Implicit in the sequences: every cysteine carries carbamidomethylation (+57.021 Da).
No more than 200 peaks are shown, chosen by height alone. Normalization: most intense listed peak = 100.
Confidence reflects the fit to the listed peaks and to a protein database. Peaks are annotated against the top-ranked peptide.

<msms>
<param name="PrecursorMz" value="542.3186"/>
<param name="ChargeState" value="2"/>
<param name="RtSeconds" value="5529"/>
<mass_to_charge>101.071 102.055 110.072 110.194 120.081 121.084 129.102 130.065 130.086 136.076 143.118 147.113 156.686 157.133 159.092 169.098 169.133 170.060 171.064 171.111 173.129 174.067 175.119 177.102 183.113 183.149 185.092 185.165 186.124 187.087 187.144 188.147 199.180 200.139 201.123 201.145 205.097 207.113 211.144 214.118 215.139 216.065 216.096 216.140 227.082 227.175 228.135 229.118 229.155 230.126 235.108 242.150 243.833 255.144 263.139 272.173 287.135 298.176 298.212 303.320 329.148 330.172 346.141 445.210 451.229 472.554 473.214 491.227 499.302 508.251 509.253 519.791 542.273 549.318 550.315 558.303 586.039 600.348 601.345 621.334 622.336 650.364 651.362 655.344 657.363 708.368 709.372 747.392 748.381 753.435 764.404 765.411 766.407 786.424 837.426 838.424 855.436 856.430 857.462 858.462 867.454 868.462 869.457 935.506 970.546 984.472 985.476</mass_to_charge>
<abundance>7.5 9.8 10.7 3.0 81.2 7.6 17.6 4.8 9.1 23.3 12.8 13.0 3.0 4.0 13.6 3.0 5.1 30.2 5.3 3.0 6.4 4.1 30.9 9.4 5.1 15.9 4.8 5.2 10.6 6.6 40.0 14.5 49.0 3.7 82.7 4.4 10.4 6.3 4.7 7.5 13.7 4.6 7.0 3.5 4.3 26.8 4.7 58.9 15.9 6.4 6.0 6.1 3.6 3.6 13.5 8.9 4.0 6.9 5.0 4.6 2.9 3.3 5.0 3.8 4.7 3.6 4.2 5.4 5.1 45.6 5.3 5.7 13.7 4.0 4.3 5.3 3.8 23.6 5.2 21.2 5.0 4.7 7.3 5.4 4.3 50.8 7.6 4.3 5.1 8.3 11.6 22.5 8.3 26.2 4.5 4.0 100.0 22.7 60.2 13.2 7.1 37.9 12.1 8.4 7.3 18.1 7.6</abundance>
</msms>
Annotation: y(1) (175.119), y(2) (272.173), y(4) (499.302), y(5) (600.348), y(6) (786.424), y(7) (857.462), y(8) (970.546), b(2) (227.175), b(3) (298.212), y(2)-NH3 (255.144), a(2) (199.180), imm. W (159.092), y(7) isotope (858.462)
Top candidate: LLAWTNIPR, 0.70 or LLAWTNLPR, 0.30
Measured neutral mass: 1082.623 Da

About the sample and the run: Cleavage enzyme: trypsin. The experiment used HCD for fragmentation.